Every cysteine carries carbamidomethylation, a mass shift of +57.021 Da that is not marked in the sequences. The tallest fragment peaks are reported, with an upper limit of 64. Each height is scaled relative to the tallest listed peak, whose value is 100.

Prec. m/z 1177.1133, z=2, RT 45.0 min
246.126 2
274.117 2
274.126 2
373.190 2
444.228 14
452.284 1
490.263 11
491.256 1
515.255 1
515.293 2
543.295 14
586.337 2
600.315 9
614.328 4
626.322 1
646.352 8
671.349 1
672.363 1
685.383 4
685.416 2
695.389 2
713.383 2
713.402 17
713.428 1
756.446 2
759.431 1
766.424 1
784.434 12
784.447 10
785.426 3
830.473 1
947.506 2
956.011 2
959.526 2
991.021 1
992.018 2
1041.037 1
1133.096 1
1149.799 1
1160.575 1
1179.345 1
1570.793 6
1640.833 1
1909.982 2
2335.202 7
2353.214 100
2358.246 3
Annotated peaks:
- y4+, 490.263
- y6+ +GV, 646.352
- y7+ +L, 759.431
- y8+ +A, 830.473
- y9+ +E, 959.526
- y16+, 1640.833
- y19+ +VGI, 1909.982
- y20++ +A, 991.021
- b2+ +CI, 274.126
- b3+ +V, 373.190
- b4+ +A, 444.228
- b5+ +V, 543.295
- b6+ +G, 600.315
- b7+ +I, 713.402
- b8+ +A, 784.434
- b7-H2O+, 695.389
- b8-H2O+, 766.424
- a2+, 246.126
- a8+, 756.446
- precursor+, 2353.214
Peptide call: CIVAVGIAPNNDGLEALGVSLDR, confident
Formula: C100H169N29O34S
Theoretical neutral mass: 2352.2107 Da
Bonds covered: 12 of 22
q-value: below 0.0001
Taxon: Caulobacter vibrioides
Observed mass: 2352.212 Da
Order not fixed by the main ion series: C1-I2, P9-L14, G18-V19, S20-R23

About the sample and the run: Sample: Caulobacter vibrioides NA1000. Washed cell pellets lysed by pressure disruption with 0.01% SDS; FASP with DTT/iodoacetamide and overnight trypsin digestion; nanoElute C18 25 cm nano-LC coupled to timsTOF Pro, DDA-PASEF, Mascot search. Sample conditions: strain: NA1000; material: whole cells. Digest: trypsin. The data come from timsTOF Pro.